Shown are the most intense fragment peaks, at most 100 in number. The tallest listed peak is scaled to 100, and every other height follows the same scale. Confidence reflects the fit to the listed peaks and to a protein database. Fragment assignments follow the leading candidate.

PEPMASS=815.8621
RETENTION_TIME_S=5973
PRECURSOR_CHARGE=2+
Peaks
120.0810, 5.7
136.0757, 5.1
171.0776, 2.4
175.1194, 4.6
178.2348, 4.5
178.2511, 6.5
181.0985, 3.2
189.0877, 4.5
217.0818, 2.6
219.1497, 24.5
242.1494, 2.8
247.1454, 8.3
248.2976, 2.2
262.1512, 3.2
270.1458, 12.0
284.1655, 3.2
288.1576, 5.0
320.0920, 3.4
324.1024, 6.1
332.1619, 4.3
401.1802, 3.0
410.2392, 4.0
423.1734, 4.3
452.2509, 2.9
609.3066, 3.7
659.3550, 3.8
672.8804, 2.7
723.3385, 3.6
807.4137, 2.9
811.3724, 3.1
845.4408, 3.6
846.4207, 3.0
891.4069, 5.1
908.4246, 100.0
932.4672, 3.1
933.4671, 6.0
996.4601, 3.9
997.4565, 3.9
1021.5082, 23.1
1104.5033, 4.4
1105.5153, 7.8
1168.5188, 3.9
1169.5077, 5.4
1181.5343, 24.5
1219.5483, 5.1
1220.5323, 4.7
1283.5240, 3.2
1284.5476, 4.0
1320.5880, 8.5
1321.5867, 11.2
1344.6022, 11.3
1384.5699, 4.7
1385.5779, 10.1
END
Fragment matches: y1 = 175.1194 | y2 = 262.1512 | y5 = 609.3066 | y6 = 723.3385 | y8 = 996.4601 | y10 = 1168.5188 | y11 = 1283.5240 | y12 = 1384.5699 | b2 = 247.1454 | y7-18 = 891.4069 | y8-64 = 932.4672 | y10-64 = 1104.5033 | y12-64 = 1320.5880 | a2 = 219.1497 | immonium F = 120.0810 | y8 iso1 = 997.4565 | y12-64 iso1 = 1321.5867
Match: FVTDGDSWNSM(ox)ISR (firm)
Mods: oxidation on M11
Molecular formula: C69H103N19O25S
Calculated mass: 1629.7093 Da
Mass error: +0.2 ppm
Explained intensity: 26%
Bond coverage: 8 of 13
Protein match: Leucine aminopeptidase 1 (lap-1, P34629)
Position in protein: 45-58
Organism: Caenorhabditis elegans
Measured neutral mass: 1629.710 Da

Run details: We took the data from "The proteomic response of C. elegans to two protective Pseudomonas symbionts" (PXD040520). Derived from Caenorhabditis elegans. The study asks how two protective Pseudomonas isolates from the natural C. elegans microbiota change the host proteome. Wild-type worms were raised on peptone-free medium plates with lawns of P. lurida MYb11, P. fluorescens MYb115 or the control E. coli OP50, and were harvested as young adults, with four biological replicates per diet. About 1,500 worms per replicate were lysed with SDS/guanidinium buffer, sonicated with glass beads, reduced, alkylated and digested by SP3. Label-free DDA HCD nanoLC-MS/MS used a 2 h gradient on a 50 cm C18 column with an Orbitrap Fusion Lumos. Experimental condition: material: whole body; genotype: wild type; treatment: Pseudomonas lurida MYb11; time: 12 h post L4 (young adult); medium: peptone-free medium plates. Enzyme used for proteolysis: trypsin. Setup: Orbitrap Fusion Lumos, HCD.